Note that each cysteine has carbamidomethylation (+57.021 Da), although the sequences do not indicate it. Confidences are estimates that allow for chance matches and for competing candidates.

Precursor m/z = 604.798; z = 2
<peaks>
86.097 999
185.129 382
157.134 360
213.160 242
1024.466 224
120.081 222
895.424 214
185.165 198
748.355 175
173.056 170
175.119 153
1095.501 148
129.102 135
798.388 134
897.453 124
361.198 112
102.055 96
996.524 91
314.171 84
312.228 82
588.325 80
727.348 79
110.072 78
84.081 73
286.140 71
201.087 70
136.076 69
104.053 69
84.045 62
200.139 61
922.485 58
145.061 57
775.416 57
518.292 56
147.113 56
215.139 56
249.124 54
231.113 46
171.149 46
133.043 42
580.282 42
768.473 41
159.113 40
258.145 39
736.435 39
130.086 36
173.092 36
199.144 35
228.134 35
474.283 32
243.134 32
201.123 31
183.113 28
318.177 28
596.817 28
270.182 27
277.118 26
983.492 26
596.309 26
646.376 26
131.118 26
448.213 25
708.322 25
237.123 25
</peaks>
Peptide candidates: {"IAEFCNLWR": "firm, 99%"}
Elemental formula: C55H81N15O14S; Calculated mass: 1207.5808 Da; Matched intensity: 58%; Bonds covered: 8 of 8; Protein's organism: Nematostella vectensis; Neutral mass: 1207.581 Da; Stretches of unproven order: none
Fragment matches: 175.119 [y1], 361.198 [y2], 474.283 [y3], 588.325 [y4], 748.355 [y5], 895.424 [y6], 448.213 [y6++], 1024.466 [y7], 1095.501 [y8], 185.129 [b2], 314.171 [b3], 157.134 [a2], 173.092 [internal AE-CO], 200.139 [internal NL-CO], 201.087 [internal AE], 228.134 [internal NL], 249.124 [internal EF-CO], 277.118 [internal EF], 84.045 [Imm-E-H2O], 86.097 [Imm-L/I], 102.055 [Imm-E], 120.081 [Imm-F], 133.043 [Imm-C(cam)]

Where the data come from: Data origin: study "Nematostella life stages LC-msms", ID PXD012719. This one is from Nematostella vectensis. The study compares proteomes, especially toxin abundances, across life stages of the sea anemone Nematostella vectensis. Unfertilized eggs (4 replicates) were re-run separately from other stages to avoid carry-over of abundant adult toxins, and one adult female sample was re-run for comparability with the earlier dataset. Proteins were proteolysed with trypsin. Instrument: Q Exactive (fragmentation by HCD).